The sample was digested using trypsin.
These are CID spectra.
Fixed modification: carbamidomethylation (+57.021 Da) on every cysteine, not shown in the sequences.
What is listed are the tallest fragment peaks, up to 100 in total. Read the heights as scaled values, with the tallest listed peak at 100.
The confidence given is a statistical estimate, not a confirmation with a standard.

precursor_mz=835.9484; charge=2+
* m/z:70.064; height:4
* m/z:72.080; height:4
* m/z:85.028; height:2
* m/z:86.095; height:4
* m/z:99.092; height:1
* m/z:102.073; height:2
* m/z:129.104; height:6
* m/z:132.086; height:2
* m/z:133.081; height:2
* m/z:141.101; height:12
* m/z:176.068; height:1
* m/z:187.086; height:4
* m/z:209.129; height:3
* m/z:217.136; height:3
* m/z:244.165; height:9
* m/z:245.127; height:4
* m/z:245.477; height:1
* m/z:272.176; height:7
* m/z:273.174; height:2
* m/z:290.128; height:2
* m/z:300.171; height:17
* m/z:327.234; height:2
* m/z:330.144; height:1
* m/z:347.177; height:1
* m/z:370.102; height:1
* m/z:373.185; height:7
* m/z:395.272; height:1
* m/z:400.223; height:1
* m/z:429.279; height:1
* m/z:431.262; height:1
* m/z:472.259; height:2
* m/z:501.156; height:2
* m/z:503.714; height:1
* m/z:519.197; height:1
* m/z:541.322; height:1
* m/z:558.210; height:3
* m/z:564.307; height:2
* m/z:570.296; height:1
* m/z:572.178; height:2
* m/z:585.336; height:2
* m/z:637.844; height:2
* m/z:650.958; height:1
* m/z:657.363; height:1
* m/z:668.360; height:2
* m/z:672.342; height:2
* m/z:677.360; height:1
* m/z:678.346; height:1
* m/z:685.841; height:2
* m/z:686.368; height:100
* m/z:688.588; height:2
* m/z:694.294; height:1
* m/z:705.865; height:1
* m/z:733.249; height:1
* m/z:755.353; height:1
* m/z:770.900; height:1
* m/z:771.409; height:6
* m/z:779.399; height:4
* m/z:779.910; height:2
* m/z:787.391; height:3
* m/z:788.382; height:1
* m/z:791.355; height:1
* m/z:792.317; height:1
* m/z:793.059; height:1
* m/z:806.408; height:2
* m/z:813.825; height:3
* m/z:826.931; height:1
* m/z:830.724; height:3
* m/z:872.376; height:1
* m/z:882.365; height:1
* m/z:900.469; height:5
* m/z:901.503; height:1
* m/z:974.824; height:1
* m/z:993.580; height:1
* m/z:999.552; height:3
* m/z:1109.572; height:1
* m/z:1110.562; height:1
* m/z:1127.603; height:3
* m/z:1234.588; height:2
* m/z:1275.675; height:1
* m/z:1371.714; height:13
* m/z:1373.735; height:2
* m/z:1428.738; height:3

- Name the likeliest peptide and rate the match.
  {"LWPFQVINDEGKPK": "99%"}

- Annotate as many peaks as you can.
  70.064 is immonium P, 72.080 is immonium V, 86.095 is immonium L/I, 244.165 is y2, 245.127 is int PF, 272.176 is a2, 300.171 is b2, 373.185 is int PFQ, 429.279 is y4, 564.307 is y10(2+), 585.336 is int PFQVI, 637.844 is y11(2+), 672.342 is b5, 677.360 is y12-H2O(2+), 686.368 is y12(2+), 705.865 is b12-NH3(2+), 770.900 is y13-NH3(2+), 771.409 is b6, 779.399 is y13(2+), 787.391 is y7, 826.931 is parent-H2O(2+), 900.469 is y8, 999.552 is y9, 1110.562 is y10-NH3, 1127.603 is y10, 1371.714 is y12